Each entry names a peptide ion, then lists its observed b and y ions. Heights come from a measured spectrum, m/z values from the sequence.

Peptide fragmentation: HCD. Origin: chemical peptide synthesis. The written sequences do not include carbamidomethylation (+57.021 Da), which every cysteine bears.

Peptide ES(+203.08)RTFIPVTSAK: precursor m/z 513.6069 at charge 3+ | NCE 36
147.11 / 86 <y1>
218.15 / 50 <y2>
301.68 / 11 <y6++>
305.18 / 62 <y3>
406.23 / 71 <y4>
469.23 / 11 <b6++>
505.30 / 11 <y5>
602.35 / 100 <y6>
715.43 / 4 <y7>

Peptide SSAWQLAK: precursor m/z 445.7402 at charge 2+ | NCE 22
147.11 / 12 <y1>
175.07 / 47 <b2>
218.15 / 13 <y2>
246.11 / 6 <b3>
323.19 / 4 <y5++>
331.23 / 10 <y3>
358.71 / 21 <y6++>
402.22 / 10 <y7++>
432.19 / 3 <b4>
459.29 / 23 <y4>
560.25 / 2 <b5>
645.37 / 66 <y5>
673.33 / 3 <b6>
716.41 / 100 <y6>
744.37 / 4 <b7>
803.44 / 13 <y7>

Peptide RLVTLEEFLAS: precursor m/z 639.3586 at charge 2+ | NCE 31
106.05 / 6 <y1>
177.09 / 22 <y2>
290.17 / 2 <y3>
356.72 / 7 <b6++>
369.26 / 4 <b3>
421.24 / 21 <b7++>
470.31 / 3 <b4>
494.78 / 14 <b8++>
551.32 / 3 <b9++>
583.39 / 8 <b5>
712.44 / 15 <b6>
841.48 / 90 <b7>
988.55 / 100 <b8>
1101.63 / 32 <b9>
1172.67 / 2 <b10>

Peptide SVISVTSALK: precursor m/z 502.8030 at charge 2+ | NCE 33
147.11 / 6 <y1>
187.11 / 58 <b2>
260.20 / 9 <y2>
300.19 / 6 <b3>
331.23 / 6 <y3>
387.22 / 1 <b4>
409.75 / 3 <y8++>
418.27 / 11 <y4>
519.31 / 25 <y5>
618.38 / 27 <y6>
705.41 / 100 <y7>
745.41 / 4 <b8>
818.50 / 90 <y8>

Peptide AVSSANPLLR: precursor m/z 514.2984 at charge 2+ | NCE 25
171.11 / 51 <b2>
175.12 / 5 <y1>
258.14 / 8 <b3>
288.20 / 2 <y2>
342.21 / 1 <y6++>
345.18 / 1 <b4>
385.73 / 1 <y7++>
416.21 / 2 <b5>
429.25 / 15 <y8++>
478.78 / 3 <y9++>
498.34 / 26 <y4>
530.26 / 2 <b6>
612.38 / 20 <y5>
683.42 / 16 <y6>
770.45 / 17 <y7>
857.48 / 100 <y8>

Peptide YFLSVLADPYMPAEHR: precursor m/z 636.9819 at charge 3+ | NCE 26
175.12 / 12 <y1>
305.16 / 27 <y5++>
311.14 / 83 <b2>
312.18 / 10 <y2>
424.22 / 8 <b3>
500.74 / 59 <y8++>
511.26 / 5 <b4>
512.26 / 6 <y4>
558.25 / 15 <y9++>
593.77 / 13 <y10++>
609.31 / 100 <y5>
650.31 / 31 <y11++>
699.85 / 17 <y12++>
740.35 / 27 <y6>
743.36 / 39 <y13++>
799.90 / 37 <y14++>
873.44 / 10 <y15++>
903.41 / 8 <y7>
909.47 / 9 <b8>
1000.47 / 77 <y8>
1115.49 / 25 <y9>
1169.59 / 7 <b10>
1186.53 / 16 <y10>